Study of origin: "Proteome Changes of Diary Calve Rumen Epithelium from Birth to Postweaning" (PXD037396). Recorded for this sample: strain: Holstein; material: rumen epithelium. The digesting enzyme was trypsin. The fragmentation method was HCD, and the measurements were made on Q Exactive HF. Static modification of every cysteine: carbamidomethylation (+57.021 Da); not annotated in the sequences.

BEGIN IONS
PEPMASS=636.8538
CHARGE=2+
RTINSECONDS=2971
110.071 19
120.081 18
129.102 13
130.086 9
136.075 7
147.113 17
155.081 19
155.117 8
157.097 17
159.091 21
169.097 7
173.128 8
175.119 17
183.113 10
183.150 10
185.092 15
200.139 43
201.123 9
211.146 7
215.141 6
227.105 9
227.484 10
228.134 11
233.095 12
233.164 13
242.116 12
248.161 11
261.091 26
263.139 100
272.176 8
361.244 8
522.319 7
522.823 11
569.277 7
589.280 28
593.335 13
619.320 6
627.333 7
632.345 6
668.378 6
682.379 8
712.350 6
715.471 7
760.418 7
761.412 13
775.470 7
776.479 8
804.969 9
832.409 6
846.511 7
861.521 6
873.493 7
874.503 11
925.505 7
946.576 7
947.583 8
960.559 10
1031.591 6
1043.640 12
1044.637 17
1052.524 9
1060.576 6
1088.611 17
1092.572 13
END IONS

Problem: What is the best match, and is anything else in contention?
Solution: {"SPGANMLQILTK": "99%"}

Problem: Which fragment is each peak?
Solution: 147.113 is y1 +K | 248.161 is y2 +T | 361.244 is y3 +L | 715.471 is y6 +LQI | 846.511 is y7 +M | 960.559 is y8 +N | 1031.591 is y9 +A | 1088.611 is y10 +G | 593.335 is y11++ +P | 185.092 is b2 +SP | 242.116 is b3 +G | 129.102 is y1-H2O | 130.086 is y1-NH3 | 157.097 is a2